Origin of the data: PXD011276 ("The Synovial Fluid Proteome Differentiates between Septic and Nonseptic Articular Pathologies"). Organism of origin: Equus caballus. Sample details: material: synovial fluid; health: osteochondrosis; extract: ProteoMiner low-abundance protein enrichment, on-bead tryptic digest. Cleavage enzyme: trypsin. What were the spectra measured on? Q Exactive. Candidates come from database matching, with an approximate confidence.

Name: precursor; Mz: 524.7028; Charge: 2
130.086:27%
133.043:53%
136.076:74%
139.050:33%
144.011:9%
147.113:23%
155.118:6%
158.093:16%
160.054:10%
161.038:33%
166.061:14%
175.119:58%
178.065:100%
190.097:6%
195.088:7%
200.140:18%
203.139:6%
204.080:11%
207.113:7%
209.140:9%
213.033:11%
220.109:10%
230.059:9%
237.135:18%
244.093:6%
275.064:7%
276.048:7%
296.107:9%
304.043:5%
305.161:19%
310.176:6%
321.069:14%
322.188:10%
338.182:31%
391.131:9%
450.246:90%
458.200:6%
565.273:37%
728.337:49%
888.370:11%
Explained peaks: 450.246 y4; 136.076 immonium Y; 175.119 y1; 133.043 a1; 728.337 y6; 565.273 y5; 305.161 y2-NH3; 158.093 y1-NH3; 321.069 b2; 888.370 y7; 322.188 y2; 244.093 internal DGA
Interpretation: C(cam)C(cam)YDGAFR - 0.99
Modifications: carbamidomethylation on C1 and carbamidomethylation on C2
Error: +0.8 ppm
Bond coverage: 6 of 7
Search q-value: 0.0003
Species: Equus caballus